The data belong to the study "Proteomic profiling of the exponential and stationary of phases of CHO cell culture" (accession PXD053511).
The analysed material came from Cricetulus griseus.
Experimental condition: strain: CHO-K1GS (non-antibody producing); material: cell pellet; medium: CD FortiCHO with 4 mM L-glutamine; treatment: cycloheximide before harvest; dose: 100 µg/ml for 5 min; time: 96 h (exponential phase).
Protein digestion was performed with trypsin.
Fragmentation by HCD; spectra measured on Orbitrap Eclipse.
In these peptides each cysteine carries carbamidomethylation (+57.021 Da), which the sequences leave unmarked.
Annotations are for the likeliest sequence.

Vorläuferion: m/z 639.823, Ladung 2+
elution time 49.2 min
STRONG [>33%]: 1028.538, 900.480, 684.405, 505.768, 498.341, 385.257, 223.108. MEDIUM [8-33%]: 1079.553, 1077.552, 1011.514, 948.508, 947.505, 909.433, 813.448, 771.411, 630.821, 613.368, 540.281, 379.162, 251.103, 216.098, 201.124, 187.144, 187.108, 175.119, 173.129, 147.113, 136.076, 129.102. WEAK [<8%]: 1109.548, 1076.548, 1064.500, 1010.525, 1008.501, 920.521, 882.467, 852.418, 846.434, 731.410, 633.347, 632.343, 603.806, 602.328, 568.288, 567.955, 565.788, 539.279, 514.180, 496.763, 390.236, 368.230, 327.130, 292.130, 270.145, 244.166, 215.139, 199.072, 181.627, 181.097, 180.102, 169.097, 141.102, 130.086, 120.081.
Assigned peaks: 175.119 y1 +R | 385.257 y3 +PI | 498.341 y4 +L | 613.368 y5 +D | 684.405 y6 +A | 813.448 y7 +E | 900.480 y8 +S | 1028.538 y9 +Q | 251.103 b2 +SY | 379.162 b3 +Q | 368.230 y3-NH3 | 882.467 y8-H2O | 1010.525 y9-H2O | 1011.514 y9-NH3 | 505.768 y9-H2O++ | 223.108 a2 | 630.821 p-H2O++ | 216.098 int QS | 292.130 int YQ | 136.076 imm(Y)
Potential peptides:
#1 SYQSEADLPIR, 0.99
PTMs: none
Monoisotopic mass: 1277.6252 Da
Matched intensity: 63%
Backbone bonds with an ion: 8 of 10
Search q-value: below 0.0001
From protein: Zinc finger protein 638 isoform X7 (Znf638, A0A9J7H4C5)
Protein positions: 370-380
Taxon: Cricetulus griseus
Neutral mass: 1277.631 Da